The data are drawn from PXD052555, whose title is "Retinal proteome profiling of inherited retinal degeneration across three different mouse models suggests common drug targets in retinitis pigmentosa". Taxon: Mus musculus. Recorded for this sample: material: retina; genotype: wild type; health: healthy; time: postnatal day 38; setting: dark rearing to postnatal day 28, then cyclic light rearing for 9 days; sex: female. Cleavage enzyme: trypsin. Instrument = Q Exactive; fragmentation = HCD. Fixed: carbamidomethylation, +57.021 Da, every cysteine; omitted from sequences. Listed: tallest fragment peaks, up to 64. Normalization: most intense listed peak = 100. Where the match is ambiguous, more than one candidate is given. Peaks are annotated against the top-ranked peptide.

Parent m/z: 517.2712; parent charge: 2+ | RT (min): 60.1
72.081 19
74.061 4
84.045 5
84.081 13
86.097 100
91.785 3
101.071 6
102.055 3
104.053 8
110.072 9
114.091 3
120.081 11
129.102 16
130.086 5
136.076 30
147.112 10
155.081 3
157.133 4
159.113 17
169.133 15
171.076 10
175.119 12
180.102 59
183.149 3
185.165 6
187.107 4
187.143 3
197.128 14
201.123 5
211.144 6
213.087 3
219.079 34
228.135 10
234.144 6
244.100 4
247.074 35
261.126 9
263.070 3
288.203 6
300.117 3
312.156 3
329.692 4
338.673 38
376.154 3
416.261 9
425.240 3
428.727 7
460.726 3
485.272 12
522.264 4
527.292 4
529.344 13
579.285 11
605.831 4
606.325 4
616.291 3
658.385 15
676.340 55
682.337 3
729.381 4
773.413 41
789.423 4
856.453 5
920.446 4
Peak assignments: 175.119 -> y1 +R | 288.203 -> y2 +L | 416.261 -> y3 +Q | 529.344 -> y4 +L | 658.385 -> y5 +E | 329.692 -> y5^2 | 773.413 -> y6 +D | 920.446 -> y7 +M[Oxidation] | 460.726 -> y7^2 | 261.126 -> b2 +LM[Oxidation] | 376.154 -> b3 +D | 856.453 -> y7-CH4SO | 428.727 -> y7-CH4SO^2 | 197.128 -> b2-CH4SO | 312.156 -> b3-CH4SO | 682.337 -> b6-CH4SO | 485.272 -> p-CH4SO^2 | 84.045 -> imm. E-H2O | 86.097 -> imm. L/I | 101.071 -> imm. Q | 102.055 -> imm. E | 104.053 -> imm. M
Candidate: LM[Oxidation]DELQLR (99%)
Calculated monoisotopic mass: 1032.5274 Da
Bonds covered: 7 of 7
Source protein: Rod outer segment membrane protein 1 (Rom1, P32958)
Position in protein: 158-165
Taxon: Mus musculus
Precursor neutral mass: 1032.528 Da
Likely interfering peptide: DMLPGSYPR (2+, m/z 518.25): 247.074 -> b2 | 522.264 -> y4 | 579.285 -> y5 | 676.340 -> y6 | 789.423 -> y7